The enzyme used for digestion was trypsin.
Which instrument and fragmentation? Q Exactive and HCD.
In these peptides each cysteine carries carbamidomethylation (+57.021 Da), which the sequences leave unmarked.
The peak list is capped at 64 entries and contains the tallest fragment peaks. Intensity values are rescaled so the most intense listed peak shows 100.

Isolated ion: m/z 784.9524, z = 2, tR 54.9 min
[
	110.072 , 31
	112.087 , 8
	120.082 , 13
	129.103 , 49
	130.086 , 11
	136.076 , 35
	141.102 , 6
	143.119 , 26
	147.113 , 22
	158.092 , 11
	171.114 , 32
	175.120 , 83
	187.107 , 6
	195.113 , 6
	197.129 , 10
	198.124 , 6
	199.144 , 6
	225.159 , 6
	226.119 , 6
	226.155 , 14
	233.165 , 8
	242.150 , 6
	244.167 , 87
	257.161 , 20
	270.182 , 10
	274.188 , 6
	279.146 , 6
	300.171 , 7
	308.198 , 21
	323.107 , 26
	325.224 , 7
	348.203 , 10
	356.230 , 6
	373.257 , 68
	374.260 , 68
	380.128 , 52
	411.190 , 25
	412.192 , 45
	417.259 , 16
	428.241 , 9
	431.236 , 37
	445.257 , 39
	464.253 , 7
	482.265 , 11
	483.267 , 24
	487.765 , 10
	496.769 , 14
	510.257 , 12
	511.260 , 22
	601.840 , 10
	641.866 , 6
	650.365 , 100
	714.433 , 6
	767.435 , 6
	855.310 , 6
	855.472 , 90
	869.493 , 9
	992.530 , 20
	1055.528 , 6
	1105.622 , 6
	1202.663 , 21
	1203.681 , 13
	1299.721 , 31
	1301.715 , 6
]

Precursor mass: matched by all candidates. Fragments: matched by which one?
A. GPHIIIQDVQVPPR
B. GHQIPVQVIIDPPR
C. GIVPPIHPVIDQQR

Option C: GIVPPIHPVIDQQR. b and y ions matched: 1 for A, 1 for B and 14 for C.

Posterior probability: 99%
Labelled peaks: y11++ at 650.365 | y7 at 855.472 | y1 at 175.120 | internal PPIH at 445.257 | y3 at 431.236 | b2 at 171.114 | immonium H at 110.072 | y11 at 1299.721 | a2 at 143.119 | y10 at 1202.663 | internal PPI at 308.198 | y8 at 992.530 | y8++ at 496.769 | y1-NH3 at 158.092 | internal PIH at 348.203 | b3 at 270.182 | y10++ at 601.840 | y8-H2O++ at 487.765 | y7++ at 428.241 | immonium R-NH3 at 112.087 | y9 at 1105.622 | b7 at 714.433